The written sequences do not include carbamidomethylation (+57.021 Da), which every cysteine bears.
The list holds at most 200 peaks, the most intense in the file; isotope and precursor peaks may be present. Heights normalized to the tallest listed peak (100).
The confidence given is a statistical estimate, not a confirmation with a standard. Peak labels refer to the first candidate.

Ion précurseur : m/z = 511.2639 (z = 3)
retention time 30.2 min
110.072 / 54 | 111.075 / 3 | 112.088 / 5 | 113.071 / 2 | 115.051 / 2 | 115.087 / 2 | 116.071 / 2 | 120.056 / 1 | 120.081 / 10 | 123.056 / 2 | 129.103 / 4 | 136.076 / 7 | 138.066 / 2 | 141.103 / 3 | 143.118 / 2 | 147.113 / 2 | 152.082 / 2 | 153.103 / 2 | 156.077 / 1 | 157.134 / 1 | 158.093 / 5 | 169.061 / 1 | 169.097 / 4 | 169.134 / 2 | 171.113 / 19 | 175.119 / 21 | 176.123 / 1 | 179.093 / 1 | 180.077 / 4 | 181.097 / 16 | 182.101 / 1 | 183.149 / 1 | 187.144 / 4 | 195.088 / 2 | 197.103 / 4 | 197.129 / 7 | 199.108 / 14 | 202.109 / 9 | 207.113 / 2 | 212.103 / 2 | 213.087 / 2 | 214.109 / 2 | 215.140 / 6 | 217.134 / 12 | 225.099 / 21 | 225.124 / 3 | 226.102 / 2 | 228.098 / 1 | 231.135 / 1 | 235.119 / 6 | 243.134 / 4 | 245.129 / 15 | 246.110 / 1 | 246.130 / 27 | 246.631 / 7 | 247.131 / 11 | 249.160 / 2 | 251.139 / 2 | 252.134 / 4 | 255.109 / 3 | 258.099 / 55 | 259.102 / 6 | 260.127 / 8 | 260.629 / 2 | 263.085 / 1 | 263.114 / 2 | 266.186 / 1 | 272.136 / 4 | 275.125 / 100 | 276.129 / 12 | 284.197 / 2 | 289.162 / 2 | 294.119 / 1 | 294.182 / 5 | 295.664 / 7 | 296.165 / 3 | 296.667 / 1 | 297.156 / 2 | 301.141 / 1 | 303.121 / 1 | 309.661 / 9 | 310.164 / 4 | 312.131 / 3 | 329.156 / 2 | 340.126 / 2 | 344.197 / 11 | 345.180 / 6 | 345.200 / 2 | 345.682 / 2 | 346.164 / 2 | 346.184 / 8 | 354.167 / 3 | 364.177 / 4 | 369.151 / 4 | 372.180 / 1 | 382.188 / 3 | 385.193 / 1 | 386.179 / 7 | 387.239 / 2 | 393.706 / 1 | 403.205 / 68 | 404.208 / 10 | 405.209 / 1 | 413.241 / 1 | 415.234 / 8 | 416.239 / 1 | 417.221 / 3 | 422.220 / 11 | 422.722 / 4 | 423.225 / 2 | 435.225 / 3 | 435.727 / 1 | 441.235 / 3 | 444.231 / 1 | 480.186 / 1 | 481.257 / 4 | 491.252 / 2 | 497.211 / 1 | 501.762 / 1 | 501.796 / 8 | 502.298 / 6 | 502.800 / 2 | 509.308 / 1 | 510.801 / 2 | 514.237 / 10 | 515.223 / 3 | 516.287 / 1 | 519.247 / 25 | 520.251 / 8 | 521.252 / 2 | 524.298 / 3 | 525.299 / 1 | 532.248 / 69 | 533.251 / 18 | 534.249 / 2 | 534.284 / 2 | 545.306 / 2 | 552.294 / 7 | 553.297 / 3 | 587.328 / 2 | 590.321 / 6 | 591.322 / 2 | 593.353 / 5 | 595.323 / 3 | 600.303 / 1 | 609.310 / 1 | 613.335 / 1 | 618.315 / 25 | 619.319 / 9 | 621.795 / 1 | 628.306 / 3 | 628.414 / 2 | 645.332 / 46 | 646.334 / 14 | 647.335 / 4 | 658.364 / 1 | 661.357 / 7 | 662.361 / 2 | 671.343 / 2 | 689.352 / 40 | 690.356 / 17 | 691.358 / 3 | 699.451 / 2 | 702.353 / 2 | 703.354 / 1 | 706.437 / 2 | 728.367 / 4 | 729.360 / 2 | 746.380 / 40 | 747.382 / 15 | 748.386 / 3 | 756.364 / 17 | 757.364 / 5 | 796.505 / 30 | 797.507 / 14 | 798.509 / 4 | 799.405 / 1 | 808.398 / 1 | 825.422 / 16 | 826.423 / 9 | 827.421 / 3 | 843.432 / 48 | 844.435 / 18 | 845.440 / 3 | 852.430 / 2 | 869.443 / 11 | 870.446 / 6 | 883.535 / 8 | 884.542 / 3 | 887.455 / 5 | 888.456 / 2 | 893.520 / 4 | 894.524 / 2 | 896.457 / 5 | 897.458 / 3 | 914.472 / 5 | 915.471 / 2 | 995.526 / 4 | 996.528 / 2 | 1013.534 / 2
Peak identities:
* 110.072 = H immonium
* 111.075 = H immonium+i
* 112.088 = R-NH3 immonium
* 115.051 = internal GG
* 120.081 = F immonium
* 138.066 = b2²⁺
* 141.103 = internal AP-CO
* 143.118 = internal VA-CO
* 158.093 = y1-NH3
* 169.097 = internal AP
* 171.113 = internal VA
* 175.119 = y1
* 176.123 = y1+i
* 181.097 = internal PT-H2O
* 182.101 = internal PT-H2O+i
* 187.144 = internal TL-CO
* 197.129 = internal TL-H2O
* 199.108 = internal PT
* 202.109 = y4²⁺
* 215.140 = internal TL
* 217.134 = internal PF-CO
* 225.124 = internal LE-H2O
* 235.119 = internal HP
* 243.134 = internal LE
* 245.129 = internal PF
* 260.127 = b4²⁺
* 260.629 = b4²⁺+i
* 272.136 = y2-NH3
* 275.125 = b2
* 276.129 = b2+i
* 289.162 = y2
* 309.661 = b5²⁺
* 310.164 = b5²⁺+i
* 329.156 = y3-NH3
* 344.197 = internal PFV
* 345.180 = b6²⁺
* 345.200 = internal PFV+i
* 345.682 = b6²⁺+i
* 346.184 = y3
* 354.167 = b3-H2O
* 372.180 = b3
* 382.188 = internal HPF
* 385.193 = y4-H2O
* 386.179 = y4-NH3
* 393.706 = b7²⁺
* 403.205 = y4
* 404.208 = y4+i
* 405.209 = y4+2i
* 415.234 = internal PFVA
* 416.239 = internal PFVA+i
* 422.220 = y8²⁺
* 422.722 = y8²⁺+i
* 423.225 = y8²⁺+2i
* 435.225 = b8-H2O²⁺
* 435.727 = b8-H2O²⁺+i
* 441.235 = internal PTLE
* 444.231 = b8²⁺
* 481.257 = internal HPFV
* 491.252 = a4
* 514.237 = y5-H2O
* 515.223 = y5-NH3
* 519.247 = b4
* 520.251 = b4+i
* 521.252 = b4+2i
* 532.248 = y5
* 533.251 = y5+i
* 534.249 = y5+2i
* 590.321 = a5
* 591.322 = a5+i
* 600.303 = b5-H2O
* 613.335 = internal PFVAPT
* 618.315 = b5
* 619.319 = b5+i
* 628.306 = y6-NH3
* 645.332 = y6
* 646.334 = y6+i
* 647.335 = y6+2i
* 661.357 = a6
* 662.361 = a6+i
* 671.343 = b6-H2O
* 689.352 = b6
* 690.356 = b6+i
* 691.358 = b6+2i
* 728.367 = y7-H2O
* 729.360 = y7-NH3
* 746.380 = y7
* 747.382 = y7+i
* 748.386 = y7+2i
* 825.422 = y8-H2O
* 826.423 = y8-H2O+i
* 827.421 = y8-H2O+2i
* 843.432 = y8
* 844.435 = y8+i
* 845.440 = y8+2i
* 869.443 = b8-H2O
* 870.446 = b8-H2O+i
* 887.455 = b8
* 888.456 = b8+i
* 896.457 = y9-H2O
* 897.458 = y9-H2O+i
* 914.472 = y9
* 915.471 = y9+i
* 995.526 = y10-H2O
* 996.528 = y10-H2O+i
* 1013.534 = y10
Leading candidate: HHPFVAPTLEGGNR
Estimated confidence: secure, 99%
Elemental formula: C68H102N22O19
Calculated monoisotopic mass: 1530.7692 Da
Precursor mass error: +0.5 ppm
Intensity explained: 72%
Bond coverage: 12 of 13
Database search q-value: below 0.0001
Residues whose order the peaks leave open: none

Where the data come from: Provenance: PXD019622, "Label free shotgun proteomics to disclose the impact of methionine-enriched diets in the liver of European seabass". Sample organism: Dicentrarchus labrax. Sample details: material: liver; time: 85 days of feeding. Protease: trypsin. Acquired on Q Exactive.